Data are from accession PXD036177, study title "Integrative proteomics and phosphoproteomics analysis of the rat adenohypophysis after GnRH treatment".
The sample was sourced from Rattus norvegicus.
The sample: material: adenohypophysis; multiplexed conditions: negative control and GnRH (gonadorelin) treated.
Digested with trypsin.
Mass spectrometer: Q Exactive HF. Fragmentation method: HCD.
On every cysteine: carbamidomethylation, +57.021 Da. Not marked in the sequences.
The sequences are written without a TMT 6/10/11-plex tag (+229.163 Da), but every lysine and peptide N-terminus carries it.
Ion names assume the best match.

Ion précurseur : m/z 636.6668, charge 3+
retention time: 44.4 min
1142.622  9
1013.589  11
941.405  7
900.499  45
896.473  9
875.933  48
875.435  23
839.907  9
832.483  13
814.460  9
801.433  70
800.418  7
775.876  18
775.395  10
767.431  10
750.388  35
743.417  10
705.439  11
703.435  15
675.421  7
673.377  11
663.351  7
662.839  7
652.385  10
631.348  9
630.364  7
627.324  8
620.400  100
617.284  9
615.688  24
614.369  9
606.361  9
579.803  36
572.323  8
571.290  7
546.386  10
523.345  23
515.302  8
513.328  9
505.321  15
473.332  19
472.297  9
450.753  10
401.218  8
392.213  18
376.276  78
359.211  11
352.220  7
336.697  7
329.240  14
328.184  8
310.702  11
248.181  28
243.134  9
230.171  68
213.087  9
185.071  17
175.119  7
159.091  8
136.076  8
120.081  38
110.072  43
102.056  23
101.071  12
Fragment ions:
  376.28 y1
  546.39 y3
  675.42 y4
  579.80 y8++
  775.40 y11++
  359.21 b1
  472.30 b2
  750.39 b4
  571.29 y8-NH3++
  101.07 imm Q
  102.06 imm E
  120.08 imm F
  136.08 imm Y
  230.17 whole tag
Call: EIYDQFGEEGLK with a sodium ion in place of a proton (+21.982 Da); the site is not settled, probability 90%
Source protein: DnaJ (Hsp40) homolog, subfamily B, member 4 (Dnajb4, A0A9K3Y755); Neutral mass: 1906.979 Da